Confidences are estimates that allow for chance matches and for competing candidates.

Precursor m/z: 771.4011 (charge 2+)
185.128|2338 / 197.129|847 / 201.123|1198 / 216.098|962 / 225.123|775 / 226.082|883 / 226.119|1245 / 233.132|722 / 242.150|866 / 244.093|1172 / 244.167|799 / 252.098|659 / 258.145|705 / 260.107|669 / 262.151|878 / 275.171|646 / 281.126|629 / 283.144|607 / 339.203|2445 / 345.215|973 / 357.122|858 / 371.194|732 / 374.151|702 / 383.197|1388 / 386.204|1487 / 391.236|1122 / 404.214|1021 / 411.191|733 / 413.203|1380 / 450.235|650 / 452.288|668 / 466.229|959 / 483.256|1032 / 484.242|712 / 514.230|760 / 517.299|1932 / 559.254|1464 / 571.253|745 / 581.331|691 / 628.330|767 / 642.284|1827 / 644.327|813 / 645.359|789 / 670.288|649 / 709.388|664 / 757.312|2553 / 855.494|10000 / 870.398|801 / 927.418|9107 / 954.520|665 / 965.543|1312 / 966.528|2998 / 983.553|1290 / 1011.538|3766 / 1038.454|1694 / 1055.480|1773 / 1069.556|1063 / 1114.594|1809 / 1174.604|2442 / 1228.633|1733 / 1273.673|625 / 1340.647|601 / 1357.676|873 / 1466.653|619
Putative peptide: ALENMQPLQIEQK
Estimated probability: 0.99
Runners-up: none
PTMs: none
Molecular formula: C66H112N18O22S
Cleavages seen: 9 of 12
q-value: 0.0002
Ions assigned:
185.128|2338 (b2) / 197.129|847 (?) / 201.123|1198 (?) / 216.098|962 (?) / 225.123|775 (?) / 226.082|883 (?) / 226.119|1245 (?) / 233.132|722 (?) / 242.150|866 (?) / 244.093|1172 (?) / 244.167|799 (?) / 252.098|659 (?) / 258.145|705 (y2-17) / 260.107|669 (?) / 262.151|878 (?) / 275.171|646 (y2) / 281.126|629 (?) / 283.144|607 (?) / 339.203|2445 (internal QPL) / 345.215|973 (?) / 357.122|858 (?) / 371.194|732 (internal QIE) / 374.151|702 (internal NMQ) / 383.197|1388 (?) / 386.204|1487 (y3-18) / 391.236|1122 (?) / 404.214|1021 (y3) / 411.191|733 (b4-17) / 413.203|1380 (?) / 450.235|650 (?) / 452.288|668 (internal PLQI) / 466.229|959 (?) / 483.256|1032 (?) / 484.242|712 (?) / 514.230|760 (?) / 517.299|1932 (y4) / 559.254|1464 (b5) / 571.253|745 (?) / 581.331|691 (internal PLQIE) / 628.330|767 (y5-17) / 642.284|1827 (?) / 644.327|813 (?) / 645.359|789 (y5) / 670.288|649 (b6-17) / 709.388|664 (internal PLQIEQ) / 757.312|2553 (?) / 855.494|10000 (y7) / 870.398|801 (?) / 927.418|9107 (?) / 954.520|665 (?) / 965.543|1312 (y8-18) / 966.528|2998 (y8-17) / 983.553|1290 (y8) / 1011.538|3766 (?) / 1038.454|1694 (?) / 1055.480|1773 (?) / 1069.556|1063 (?) / 1114.594|1809 (y9) / 1174.604|2442 (?) / 1228.633|1733 (y10) / 1273.673|625 (?) / 1340.647|601 (y11-17) / 1357.676|873 (y11) / 1466.653|619 (?)

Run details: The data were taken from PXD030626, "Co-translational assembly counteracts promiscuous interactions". The material is from Saccharomyces cerevisiae. The sample: material: affinity pull-down eluate. Digested with trypsin. Source instrument: Orbitrap Fusion Lumos. Note that fragments of known charge are reported as if singly charged.